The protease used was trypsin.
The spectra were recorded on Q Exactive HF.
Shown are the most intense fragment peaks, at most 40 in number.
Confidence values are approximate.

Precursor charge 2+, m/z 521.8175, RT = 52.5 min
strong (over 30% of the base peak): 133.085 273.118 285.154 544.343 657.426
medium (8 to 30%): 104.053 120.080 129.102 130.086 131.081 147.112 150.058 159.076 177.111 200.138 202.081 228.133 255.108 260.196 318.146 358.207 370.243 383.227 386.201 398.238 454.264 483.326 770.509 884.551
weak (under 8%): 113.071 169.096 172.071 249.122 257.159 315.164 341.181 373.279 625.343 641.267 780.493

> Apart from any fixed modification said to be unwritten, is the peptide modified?
None to report.

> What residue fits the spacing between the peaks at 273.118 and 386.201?
The observed gap, 113.083, agrees with the residue mass of leucine or isoleucine (L/I), 113.084.

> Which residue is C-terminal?
That is lysine (K).

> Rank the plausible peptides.
ASNLLGNILK, probability 0.99

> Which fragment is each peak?
y6 657.426
y5 544.343
int(LGN) 285.154
b3 273.118
int(NL-CO) 200.138
y7 770.509
y2 260.196
y1 147.112
int(NLLG) 398.238
a2 131.081
int(SN) 202.081
y8 884.551
b2 159.076
b3-H2O 255.108
y1-H2O 129.102
a4 358.207
b4 386.201
int(NL) 228.133
y1-NH3 130.086
int(SNL) 315.164
int(GN) 172.071
y3 373.279

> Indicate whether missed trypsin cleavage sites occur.
Zero missed sites.

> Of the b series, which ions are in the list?
b2, b3 and b4.

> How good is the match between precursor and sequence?
By calculation the m/z is 521.8164, which means an error of +2.1 ppm.

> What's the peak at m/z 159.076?
The ion b2 gives the peak at m/z 159.076; it corresponds to the first 2 residues (AS), charge 1+.